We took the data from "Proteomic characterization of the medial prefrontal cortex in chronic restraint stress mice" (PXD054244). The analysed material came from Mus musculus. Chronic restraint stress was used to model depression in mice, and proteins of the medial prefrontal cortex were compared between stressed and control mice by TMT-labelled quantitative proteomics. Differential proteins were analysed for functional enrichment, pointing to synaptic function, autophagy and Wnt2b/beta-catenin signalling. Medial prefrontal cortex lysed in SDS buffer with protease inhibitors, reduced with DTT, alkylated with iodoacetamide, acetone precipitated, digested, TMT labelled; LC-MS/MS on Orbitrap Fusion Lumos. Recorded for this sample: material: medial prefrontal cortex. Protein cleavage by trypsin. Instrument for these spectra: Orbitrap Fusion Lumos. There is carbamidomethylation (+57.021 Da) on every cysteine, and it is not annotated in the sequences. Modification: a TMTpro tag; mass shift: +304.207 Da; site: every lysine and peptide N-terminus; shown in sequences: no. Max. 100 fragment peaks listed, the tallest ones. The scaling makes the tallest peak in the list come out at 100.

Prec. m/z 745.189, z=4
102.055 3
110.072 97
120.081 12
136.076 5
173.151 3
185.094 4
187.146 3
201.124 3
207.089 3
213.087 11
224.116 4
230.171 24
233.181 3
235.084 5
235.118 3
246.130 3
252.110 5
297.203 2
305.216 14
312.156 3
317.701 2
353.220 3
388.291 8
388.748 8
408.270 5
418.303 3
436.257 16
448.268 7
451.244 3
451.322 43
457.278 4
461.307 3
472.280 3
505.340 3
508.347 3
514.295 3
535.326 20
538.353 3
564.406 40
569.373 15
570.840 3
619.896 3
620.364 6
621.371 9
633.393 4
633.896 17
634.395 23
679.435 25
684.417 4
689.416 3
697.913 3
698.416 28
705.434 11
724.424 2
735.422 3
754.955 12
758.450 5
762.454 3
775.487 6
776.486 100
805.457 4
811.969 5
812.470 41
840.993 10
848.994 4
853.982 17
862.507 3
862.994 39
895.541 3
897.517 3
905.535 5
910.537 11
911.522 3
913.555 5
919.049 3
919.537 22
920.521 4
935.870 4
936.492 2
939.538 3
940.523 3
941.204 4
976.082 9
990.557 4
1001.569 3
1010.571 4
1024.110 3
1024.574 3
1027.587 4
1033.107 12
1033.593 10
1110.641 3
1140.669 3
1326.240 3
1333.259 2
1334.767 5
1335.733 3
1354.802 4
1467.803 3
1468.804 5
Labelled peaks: y1 +K = 451.322, y2 +I = 564.406, y3 +D = 679.435, y4 +P = 776.486, y4++ = 388.748, y5 +H = 913.555, y5++ = 457.278, y6 +N = 1027.587, y6++ = 514.295, y7 +L = 1140.669, y7++ = 570.840, y9 +TL = 1354.802, y10++ +D = 735.422, y14+++ = 758.450, b1 +M = 436.257, b2 +V = 535.326, b3 +V = 634.395, b4 +A = 705.434, b5++ +K = 569.373, b6++ +E = 633.896, b7++ +E = 698.416, b8++ +L = 754.955, b9++ +D = 812.470, b10++ +T = 862.994, b11++ +L = 919.537, b12++ +L = 976.082, b13++ +N = 1033.107, b16+++ +HPD = 805.457, y5-H2O = 895.541, y5-H2O++ = 448.268, y6-NH3 = 1010.571, b7-H2O++ = 689.416, b10-H2O++ = 853.982, b11-H2O++ = 910.537, b13-H2O++ = 1024.110, PD-CO internal = 185.094, PD internal = 213.087, NH-CO internal = 224.116, HP internal = 235.118, NH internal = 252.110, AKE internal = 633.393, immonium E = 102.055, immonium H = 110.072, cleaved tag = 305.216
Proposed sequence: MVVAKEELDTLLNHPDIK [99%]
Chemical formula: C115[13C]21H228N26[15N]6O38S; Monoisotopic mass: 2976.7140 Da; Backbone bonds with an ion: 17 of 17; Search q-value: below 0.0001; Protein's organism: Mus musculus; Measured neutral mass: 2976.727 Da; Order not shown by the fragments: none